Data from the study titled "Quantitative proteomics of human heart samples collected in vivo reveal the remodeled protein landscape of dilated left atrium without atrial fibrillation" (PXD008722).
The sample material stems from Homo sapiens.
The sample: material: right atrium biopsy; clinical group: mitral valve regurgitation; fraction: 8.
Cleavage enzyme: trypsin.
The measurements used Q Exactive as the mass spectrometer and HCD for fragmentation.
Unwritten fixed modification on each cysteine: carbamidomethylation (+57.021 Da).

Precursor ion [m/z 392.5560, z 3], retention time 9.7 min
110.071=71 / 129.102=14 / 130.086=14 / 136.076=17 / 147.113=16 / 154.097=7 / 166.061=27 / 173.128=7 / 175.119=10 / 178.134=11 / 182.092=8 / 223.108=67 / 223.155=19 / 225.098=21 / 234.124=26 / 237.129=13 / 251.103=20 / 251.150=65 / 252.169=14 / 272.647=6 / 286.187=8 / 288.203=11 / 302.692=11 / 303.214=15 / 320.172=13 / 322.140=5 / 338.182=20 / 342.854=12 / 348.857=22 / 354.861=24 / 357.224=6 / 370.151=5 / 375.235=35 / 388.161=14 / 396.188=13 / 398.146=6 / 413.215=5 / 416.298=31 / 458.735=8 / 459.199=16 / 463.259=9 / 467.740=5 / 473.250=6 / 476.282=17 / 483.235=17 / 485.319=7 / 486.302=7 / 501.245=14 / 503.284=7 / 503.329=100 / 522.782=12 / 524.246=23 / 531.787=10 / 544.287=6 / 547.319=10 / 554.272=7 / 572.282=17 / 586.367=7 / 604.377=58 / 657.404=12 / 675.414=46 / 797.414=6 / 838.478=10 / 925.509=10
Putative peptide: LHSYATSIRK (very strong, 99%)
Modifications: none; Explained intensity: 75%; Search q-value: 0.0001; Protein match: Isocitrate dehydrogenase [NAD] subunit gamma, mitochondrial (IDH3G, P51553); Order not fixed by the main ion series: none
Fragment matches:
y4	503.329
immonium H	110.071
internal SY-CO	223.108
b2	251.150
y5	604.377
y6	675.414
y3	416.298
y9^3+	354.861
internal HS	225.098
internal SY	251.103
b3	338.182
a2	223.155
b4-H2O	483.235
immonium Y	136.076
b5	572.282
y1	147.113
internal HSYA	459.199
y2	303.214
y1-H2O	129.102
y4^2+	252.169
internal HSY	388.161
b4	501.245
y1-NH3	130.086
b3-H2O	320.172
y6-H2O	657.404
y9-H2O^2+	522.782
y5^2+	302.692
y8	925.509
y9^2+	531.787
y7	838.478
y8^2+	463.259
y2-NH3	286.187
y5-H2O	586.367
b5-H2O	554.272
y4-NH3	486.302
y4-H2O	485.319
internal SIR	357.224
a5	544.287
a4	473.250
internal SYA	322.140
internal HSY-H2O	370.151